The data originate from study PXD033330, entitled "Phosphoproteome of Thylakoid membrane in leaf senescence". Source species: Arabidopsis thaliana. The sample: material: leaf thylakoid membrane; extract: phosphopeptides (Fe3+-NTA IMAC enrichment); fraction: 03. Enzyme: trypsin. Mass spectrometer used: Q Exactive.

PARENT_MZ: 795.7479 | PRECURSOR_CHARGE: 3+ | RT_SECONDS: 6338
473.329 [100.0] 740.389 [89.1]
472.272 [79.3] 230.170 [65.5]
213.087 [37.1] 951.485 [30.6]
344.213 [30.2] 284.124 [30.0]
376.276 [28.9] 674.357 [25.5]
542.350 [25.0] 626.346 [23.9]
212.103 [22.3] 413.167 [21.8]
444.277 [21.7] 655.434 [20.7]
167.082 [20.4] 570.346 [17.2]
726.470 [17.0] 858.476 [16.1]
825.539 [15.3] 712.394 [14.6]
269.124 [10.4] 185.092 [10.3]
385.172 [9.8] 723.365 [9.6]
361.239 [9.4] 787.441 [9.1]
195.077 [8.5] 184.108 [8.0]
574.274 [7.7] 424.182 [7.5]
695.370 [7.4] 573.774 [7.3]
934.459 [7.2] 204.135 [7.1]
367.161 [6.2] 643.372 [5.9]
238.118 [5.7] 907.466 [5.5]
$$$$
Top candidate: [+229.1629]-NQPGNPNPDAEVVALS[+79.9663]PK[+229.1629]
Chance of being right: 99%
Close rivals: n/a
Modifications: a TMT 6/10/11-plex tag on the N-terminus, phosphorylation on S16 and a TMT 6/10/11-plex tag on K18
Calculated monoisotopic mass: 2384.2143 Da
Error: +3.2 ppm
Bond coverage: 7 of 17
Observed mass: 2384.222 Da
Identified fragments: y2 at 473.33, b5 at 740.39, b2 at 472.27, intact tag at 230.17, int. PD at 213.09, b7 at 951.49, b1 at 344.21, int. PDA at 284.12, y1 at 376.28, y3-H3PO4 at 542.35, b4 at 626.35, int. NP at 212.10, int. PDAE at 413.17, a2 at 444.28, y4-H3PO4 at 655.43, y5-H3PO4 at 726.47, y6-H3PO4 at 825.54, a5 at 712.39, int. PGN at 269.12, int. PD-CO at 185.09, b5-NH3 at 723.37, int. NP-CO at 184.11, int. PNPD at 424.18, b7-NH3 at 934.46